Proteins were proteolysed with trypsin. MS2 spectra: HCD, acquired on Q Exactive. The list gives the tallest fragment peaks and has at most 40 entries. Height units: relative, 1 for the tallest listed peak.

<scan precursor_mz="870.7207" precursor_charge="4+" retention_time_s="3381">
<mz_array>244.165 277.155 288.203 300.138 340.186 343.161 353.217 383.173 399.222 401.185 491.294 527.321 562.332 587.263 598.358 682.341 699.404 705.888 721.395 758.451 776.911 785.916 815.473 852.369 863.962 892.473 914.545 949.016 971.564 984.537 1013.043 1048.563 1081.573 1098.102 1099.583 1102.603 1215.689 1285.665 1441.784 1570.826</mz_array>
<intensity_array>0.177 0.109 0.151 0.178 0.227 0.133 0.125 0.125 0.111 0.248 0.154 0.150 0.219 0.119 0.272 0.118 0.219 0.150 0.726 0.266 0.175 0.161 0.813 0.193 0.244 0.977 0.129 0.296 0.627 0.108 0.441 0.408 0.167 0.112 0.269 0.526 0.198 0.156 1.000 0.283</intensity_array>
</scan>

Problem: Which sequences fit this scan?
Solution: AKELGVTPMATWVAGALGGVEPEIMGVGPVASTRK (confidence 0.99)

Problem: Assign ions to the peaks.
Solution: 1441.784: y14, 892.473: y18++, 815.473: y8, 721.395: y14++, 971.564: y10, 1102.603: y11, 1013.043: y21++, 1048.563: y22++, 949.016: y19++, 1570.826: y15, 598.358: b6, 1099.583: b11, 758.451: y7, 401.185: internal-TPMA, 863.962: y17++, 340.186: internal-PEI, 699.404: b7, 562.332: y5, 1215.689: y12, 300.138: internal-PMA, 776.911: y15-H2O++, 1081.573: b11-H2O, 785.916: y15++, 1285.665: b12, 491.294: y4, 343.161: internal-GGVE, 914.545: y9, 353.217: internal-VGPV, 587.263: internal-PMATW, 1098.102: y23++, 399.222: internal-ELGV, 984.537: y20++

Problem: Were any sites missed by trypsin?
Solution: It contains 2, located after K2 and R34.

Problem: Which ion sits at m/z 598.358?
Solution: The ion b6 accounts for m/z 598.358: the first 6 residues (AKELGV), charge 1+.